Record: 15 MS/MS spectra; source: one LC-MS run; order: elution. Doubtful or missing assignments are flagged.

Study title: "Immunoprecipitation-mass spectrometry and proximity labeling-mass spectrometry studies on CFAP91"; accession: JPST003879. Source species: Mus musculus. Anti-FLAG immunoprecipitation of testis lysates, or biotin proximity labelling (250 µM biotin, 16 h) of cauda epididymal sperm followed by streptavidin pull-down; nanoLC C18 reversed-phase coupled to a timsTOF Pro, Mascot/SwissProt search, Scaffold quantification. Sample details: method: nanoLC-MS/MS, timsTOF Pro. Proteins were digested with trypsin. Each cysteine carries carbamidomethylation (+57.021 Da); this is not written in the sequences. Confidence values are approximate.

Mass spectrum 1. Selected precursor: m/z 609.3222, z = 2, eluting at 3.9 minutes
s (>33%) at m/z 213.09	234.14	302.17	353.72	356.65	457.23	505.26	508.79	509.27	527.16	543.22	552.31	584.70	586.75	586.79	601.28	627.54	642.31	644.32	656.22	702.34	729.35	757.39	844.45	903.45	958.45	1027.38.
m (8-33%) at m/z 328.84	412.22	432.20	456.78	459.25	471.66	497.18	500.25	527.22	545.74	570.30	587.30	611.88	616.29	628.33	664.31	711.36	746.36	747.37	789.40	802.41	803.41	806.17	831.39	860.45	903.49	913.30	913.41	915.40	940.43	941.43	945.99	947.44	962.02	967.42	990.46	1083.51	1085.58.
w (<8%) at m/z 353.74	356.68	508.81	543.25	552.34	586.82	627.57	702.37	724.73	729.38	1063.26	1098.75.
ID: unassigned
Observed mass: 1216.630 Da

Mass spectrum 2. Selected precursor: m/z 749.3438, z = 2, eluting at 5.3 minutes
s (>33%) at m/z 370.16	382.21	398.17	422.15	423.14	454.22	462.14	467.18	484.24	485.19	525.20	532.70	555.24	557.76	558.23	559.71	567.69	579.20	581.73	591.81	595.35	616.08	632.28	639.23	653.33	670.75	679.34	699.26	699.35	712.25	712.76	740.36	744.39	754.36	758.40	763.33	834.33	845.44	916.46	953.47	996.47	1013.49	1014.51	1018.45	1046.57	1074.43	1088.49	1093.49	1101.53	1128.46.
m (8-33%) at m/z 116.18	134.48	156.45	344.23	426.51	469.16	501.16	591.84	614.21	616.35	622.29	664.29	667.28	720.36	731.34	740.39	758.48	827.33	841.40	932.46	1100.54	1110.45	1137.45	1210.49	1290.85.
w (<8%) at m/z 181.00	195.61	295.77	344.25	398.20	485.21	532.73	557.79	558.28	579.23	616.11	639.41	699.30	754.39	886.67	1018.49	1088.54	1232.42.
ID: DPNASPGDAGEQAIR (prob. 0.90)
Modified residues: none
Matched intensity: 18%
Observed mass: 1496.673 Da
Peak labels:
y5: 616.35
y7: 744.39
y9: 916.46
y10: 1013.49
y11: 1100.54
b4: 398.17
b13: 1210.49
y8-H2O: 841.40
y10-NH3: 996.47
b5-H2O: 467.18
prec-H2O 2+: 740.36

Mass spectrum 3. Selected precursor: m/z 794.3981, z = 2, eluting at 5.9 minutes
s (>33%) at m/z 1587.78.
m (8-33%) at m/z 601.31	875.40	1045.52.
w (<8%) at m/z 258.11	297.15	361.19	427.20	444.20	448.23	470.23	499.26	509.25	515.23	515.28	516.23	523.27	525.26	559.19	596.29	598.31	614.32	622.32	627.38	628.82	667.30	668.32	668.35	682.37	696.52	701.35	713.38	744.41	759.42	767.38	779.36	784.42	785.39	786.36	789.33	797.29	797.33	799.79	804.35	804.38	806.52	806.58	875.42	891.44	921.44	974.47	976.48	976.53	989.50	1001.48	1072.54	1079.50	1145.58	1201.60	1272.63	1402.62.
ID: SVEAGVAVAHGTYGNR (prob. 0.99)
Modified residues: none
Matched intensity: 66%
Observed mass: 1586.782 Da
Peak labels:
y4: 509.25
y7: 804.38
y8: 875.42
y9: 974.47
y10: 1045.52
y10 2+: 523.27
y12: 1201.60
y12 2+: 601.31
y13: 1272.63
y14 2+: 701.35
b7: 614.32
b8: 713.38
b9: 784.42
y7-H2O: 786.36
b6-H2O: 525.26
b7-H2O: 596.29
prec-H2O 2+: 785.39
prec: 1587.78
EAG internal: 258.11

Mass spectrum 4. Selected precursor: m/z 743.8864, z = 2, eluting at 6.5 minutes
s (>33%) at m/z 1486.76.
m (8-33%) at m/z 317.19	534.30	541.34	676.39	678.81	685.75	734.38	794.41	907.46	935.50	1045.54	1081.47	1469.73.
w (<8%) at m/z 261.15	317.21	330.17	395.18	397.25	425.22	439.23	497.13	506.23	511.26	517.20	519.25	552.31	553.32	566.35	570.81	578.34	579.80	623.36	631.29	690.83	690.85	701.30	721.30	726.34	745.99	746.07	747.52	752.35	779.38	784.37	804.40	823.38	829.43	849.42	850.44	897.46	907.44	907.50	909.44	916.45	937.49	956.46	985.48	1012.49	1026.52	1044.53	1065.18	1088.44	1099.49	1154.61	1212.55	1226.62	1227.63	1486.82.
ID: LTDIHGNALQYNK (prob. 0.90)
Modified residues: none
Matched intensity: 31%
Observed mass: 1485.758 Da
Peak labels:
y2: 261.15
y7: 850.44
y8: 907.46
y9: 1044.53
b3: 330.17
b9: 935.50
b11: 1226.62
b8-H2O: 804.40
b10-H2O: 1045.54
a9: 907.50
prec: 1486.76

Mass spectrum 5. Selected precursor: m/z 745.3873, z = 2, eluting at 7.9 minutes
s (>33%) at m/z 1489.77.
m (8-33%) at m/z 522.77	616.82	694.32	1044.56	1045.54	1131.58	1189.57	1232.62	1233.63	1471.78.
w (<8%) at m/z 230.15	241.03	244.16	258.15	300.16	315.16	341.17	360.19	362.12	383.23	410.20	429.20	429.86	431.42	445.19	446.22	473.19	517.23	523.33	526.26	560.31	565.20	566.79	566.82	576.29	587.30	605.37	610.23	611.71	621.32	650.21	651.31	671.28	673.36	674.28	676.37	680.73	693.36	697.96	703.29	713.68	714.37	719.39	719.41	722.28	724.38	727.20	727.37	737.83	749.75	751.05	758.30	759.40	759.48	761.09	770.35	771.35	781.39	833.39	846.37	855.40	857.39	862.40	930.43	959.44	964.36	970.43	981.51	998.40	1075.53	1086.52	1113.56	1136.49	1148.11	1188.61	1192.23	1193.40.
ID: no confident match
Observed mass: 1488.760 Da

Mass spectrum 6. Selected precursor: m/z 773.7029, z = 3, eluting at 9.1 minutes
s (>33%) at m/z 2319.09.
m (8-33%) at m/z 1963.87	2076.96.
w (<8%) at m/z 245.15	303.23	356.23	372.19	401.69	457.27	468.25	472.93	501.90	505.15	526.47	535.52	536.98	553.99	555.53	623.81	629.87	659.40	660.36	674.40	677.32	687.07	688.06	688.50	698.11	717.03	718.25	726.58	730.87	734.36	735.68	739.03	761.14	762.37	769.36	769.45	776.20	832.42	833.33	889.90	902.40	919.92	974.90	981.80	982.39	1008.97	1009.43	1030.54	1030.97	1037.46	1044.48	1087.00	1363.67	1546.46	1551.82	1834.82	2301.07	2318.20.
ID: NKLEGDSDVDSELEDRVDGVK (prob. 0.90)
Modified residues: none
Matched intensity: 65%
Observed mass: 2318.087 Da
Peak labels:
y9: 1030.54
y11 2+: 623.81
y13 2+: 730.87
y17: 1834.82
y18: 1963.87
y19: 2076.96
y20 3+: 735.68
b3: 356.23
b18 2+: 1008.97
b19 2+: 1037.46
b20 2+: 1087.00
b4-NH3: 468.25
prec: 2319.09

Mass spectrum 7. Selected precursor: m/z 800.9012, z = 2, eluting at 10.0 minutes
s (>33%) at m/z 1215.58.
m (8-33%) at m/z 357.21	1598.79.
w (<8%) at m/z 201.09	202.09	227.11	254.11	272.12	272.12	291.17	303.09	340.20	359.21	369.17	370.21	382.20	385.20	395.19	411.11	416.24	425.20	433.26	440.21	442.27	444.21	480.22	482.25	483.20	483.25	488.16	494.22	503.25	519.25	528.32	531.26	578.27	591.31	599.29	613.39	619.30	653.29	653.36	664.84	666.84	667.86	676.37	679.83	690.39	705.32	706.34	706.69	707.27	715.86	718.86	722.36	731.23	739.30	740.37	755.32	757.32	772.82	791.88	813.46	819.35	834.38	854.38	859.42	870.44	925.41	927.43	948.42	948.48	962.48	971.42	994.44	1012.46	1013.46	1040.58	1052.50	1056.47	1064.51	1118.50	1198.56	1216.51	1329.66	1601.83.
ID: not identified
Observed mass: 1599.788 Da

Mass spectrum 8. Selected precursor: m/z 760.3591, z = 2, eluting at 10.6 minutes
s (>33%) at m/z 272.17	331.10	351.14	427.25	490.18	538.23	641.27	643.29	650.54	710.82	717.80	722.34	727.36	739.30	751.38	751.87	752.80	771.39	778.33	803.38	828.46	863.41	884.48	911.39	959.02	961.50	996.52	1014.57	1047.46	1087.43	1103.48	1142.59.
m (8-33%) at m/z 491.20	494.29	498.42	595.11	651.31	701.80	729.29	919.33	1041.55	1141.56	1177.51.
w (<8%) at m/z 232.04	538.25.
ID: no confident match
Observed mass: 1518.704 Da

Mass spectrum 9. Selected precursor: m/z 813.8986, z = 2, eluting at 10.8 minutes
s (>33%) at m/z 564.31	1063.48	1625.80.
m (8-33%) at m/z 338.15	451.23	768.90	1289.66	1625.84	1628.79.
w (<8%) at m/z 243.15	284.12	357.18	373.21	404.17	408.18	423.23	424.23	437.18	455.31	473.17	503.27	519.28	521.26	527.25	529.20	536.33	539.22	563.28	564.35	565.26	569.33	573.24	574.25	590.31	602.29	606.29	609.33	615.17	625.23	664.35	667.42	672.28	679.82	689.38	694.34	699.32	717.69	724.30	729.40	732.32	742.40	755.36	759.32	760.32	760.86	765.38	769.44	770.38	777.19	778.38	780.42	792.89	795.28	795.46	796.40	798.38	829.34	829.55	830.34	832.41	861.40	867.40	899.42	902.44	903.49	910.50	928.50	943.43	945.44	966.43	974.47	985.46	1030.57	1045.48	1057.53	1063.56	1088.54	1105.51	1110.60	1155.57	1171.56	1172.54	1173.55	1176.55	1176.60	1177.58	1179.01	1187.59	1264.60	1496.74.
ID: AHEILPELVCCSAK (prob. 0.99)
Modified residues: only the fixed ones
Matched intensity: 28%
Observed mass: 1625.783 Da
Peak labels:
y5: 625.23
y6: 724.30
y8: 966.43
y9: 1063.48
y10: 1176.55
y11: 1289.66
y13 2+: 778.38
b3: 338.15
b4: 451.23
b5: 564.31
b8: 903.49
y9-H2O: 1045.48

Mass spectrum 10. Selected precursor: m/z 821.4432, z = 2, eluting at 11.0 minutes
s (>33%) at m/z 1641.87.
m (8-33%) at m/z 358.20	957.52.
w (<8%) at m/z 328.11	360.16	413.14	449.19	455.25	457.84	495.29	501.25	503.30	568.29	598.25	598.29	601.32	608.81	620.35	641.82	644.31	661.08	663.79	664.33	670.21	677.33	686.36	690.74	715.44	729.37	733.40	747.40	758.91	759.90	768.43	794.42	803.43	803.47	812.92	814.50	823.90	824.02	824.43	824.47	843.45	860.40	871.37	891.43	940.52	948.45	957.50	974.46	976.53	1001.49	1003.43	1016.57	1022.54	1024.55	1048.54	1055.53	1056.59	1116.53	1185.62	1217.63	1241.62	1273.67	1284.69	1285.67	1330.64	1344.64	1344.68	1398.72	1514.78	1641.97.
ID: ALLQCVHSIYVPNK (prob. 0.99)
Modified residues: only the fixed ones
Matched intensity: 25%
Observed mass: 1640.872 Da
Peak labels:
y3: 358.20
y5: 620.35
y8: 957.52
y9: 1056.59
y10 2+: 608.81
y11: 1344.68
y12 2+: 729.37
b8 2+: 455.25
b9: 1022.54
b10: 1185.62
b11: 1284.69
y7-NH3: 803.43
y11-NH3 2+: 664.33
b5-H2O: 568.29
b8-H2O: 891.43
prec-NH3 2+: 812.92
LQCV internal: 501.25

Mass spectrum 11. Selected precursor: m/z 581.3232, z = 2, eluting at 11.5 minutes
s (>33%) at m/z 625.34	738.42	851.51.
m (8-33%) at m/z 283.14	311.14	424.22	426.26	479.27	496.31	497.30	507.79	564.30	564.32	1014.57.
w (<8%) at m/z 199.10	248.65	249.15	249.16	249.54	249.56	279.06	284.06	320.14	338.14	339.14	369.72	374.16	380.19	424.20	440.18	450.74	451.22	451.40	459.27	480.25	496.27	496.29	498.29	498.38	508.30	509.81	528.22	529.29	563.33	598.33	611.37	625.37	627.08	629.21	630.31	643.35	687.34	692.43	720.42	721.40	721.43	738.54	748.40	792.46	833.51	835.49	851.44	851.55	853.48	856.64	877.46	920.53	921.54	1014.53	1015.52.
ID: FYLLEHAIR (prob. 0.99)
Modified residues: none
Matched intensity: 67%
Observed mass: 1160.632 Da
Peak labels:
y4: 496.31
y4 2+: 248.65
y5: 625.34
y6: 738.42
y6 2+: 369.72
y7: 851.51
y7 2+: 426.26
y8: 1014.57
y8 2+: 507.79
b2: 311.14
b3: 424.22
y4-NH3: 479.27
y6-H2O: 720.42
y6-NH3: 721.40
y7-H2O: 833.51
a2: 283.14
EHA internal: 338.14
LEHA internal: 451.22

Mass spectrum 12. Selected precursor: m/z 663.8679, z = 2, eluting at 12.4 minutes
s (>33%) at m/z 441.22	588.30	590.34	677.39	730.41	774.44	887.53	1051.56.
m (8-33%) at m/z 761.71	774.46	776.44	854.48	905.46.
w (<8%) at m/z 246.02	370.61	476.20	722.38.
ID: YLYLPSTLQTK (prob. 0.90)
Modified residues: none
Matched intensity: 41%
Observed mass: 1325.721 Da
Peak labels:
y5: 590.34
y6: 677.39
y7: 774.44
y8: 887.53

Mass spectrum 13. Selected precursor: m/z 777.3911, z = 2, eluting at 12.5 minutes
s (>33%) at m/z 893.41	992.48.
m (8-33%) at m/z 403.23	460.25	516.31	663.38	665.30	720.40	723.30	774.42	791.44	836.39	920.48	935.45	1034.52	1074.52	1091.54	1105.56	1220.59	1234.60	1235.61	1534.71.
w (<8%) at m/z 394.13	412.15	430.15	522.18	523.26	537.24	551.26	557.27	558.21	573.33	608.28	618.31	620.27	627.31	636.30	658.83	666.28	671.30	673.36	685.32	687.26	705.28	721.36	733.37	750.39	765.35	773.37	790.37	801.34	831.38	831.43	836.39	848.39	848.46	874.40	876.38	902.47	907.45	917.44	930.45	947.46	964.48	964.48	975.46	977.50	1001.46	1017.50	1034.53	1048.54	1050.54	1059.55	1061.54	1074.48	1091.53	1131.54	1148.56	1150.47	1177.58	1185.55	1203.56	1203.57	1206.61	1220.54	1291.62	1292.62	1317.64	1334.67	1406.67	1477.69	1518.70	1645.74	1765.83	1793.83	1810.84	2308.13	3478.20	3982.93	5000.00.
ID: DFISVLRGMDGTSR (prob. 0.55); or something else (prob. 0.45)
Observed mass: 1552.768 Da
Peak labels:
y6: 666.28
y7: 723.30
y9: 992.48
y10: 1091.54
b12: 1292.62
y7-H2O: 705.28
y9-NH3: 975.46
y10-NH3: 1074.52

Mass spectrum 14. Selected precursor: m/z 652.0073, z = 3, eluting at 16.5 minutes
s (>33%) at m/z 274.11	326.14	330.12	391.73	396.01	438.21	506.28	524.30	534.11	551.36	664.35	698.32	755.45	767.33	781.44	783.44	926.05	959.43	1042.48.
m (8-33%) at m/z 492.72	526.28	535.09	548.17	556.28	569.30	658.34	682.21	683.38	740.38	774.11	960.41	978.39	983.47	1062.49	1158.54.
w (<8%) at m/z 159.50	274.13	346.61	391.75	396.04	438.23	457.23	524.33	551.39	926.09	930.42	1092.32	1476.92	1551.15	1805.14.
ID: KPDDLLVLTDWWSHTK (prob. 0.90)
Modified residues: none
Matched intensity: 19%
Observed mass: 1953.000 Da
Peak labels:
y5: 658.34
y7: 959.43
b5: 569.30
b7: 781.44
y8-H2O: 1042.48

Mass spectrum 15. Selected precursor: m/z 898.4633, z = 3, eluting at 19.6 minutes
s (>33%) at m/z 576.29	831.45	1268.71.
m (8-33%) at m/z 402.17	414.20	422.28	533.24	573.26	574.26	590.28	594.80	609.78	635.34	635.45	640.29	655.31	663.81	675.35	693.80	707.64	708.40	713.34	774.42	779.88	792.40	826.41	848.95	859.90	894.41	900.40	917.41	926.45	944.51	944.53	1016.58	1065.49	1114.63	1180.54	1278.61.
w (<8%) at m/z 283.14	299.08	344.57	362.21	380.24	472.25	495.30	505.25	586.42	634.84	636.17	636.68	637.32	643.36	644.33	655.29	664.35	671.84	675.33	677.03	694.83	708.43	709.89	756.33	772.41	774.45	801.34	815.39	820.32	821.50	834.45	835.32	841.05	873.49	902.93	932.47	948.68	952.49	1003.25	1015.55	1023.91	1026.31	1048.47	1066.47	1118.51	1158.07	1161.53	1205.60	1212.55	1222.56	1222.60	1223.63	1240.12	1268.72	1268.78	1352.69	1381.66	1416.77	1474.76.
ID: TLFPGQGNNSYVFPGVALGVVACGLR (prob. 0.90)
Modified residues: only the fixed ones
Matched intensity: 39%
Observed mass: 2692.368 Da
Peak labels:
y4: 505.25
y5: 576.29
y6: 675.35
y7: 774.42
y8: 831.45
y9: 944.53
y11: 1114.63
y13: 1268.71
y14 2+: 708.40
y24 2+: 1240.12
b3: 362.21
b8: 815.39
b12: 1278.61
y23-NH3 2+: 1158.07
b11-H2O: 1161.53
PGQ internal: 283.14